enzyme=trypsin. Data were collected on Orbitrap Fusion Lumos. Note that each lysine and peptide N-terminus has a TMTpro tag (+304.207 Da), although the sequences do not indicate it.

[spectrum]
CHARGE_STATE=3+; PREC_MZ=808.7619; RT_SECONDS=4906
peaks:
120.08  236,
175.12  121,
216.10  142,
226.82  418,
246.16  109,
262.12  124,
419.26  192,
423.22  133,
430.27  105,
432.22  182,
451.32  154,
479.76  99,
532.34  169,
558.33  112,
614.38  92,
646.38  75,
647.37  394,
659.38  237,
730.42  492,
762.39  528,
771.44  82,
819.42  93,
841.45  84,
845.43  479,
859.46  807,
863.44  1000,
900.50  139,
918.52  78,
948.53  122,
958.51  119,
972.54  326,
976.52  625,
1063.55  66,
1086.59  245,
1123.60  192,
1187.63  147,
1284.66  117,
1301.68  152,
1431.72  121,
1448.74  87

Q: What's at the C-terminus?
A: Arginine, symbol R.

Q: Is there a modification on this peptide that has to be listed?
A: None.

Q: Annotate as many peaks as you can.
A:
b5 863.44
y8 859.46
b6 976.52
b4 762.39
y7 730.42
b5-H2O 845.43
b3 647.37
y9 972.54
y10 1086.59
y6 659.38
imm(F) 120.08
b1 419.26
b7 1123.60
b2 532.34
y12 1301.68
y11 1187.63
internal-NT 216.10
internal-FN 262.12
a6 948.53
y13-NH3 1431.72
y1 175.12
b6-H2O 958.51
y12-NH3 1284.66
y5 558.33
y2 246.16
y4 430.27
y13 1448.74
y8-H2O 841.45

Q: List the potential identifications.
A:
1. NLDDTIFNTNIEATQAIAR (confidence 99%)

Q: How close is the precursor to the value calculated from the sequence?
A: By calculation the m/z is 808.7612, which means an error of +0.9 ppm.

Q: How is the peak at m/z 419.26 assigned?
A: At m/z 419.26: b1, corresponding to the first residue (N), charge 1+.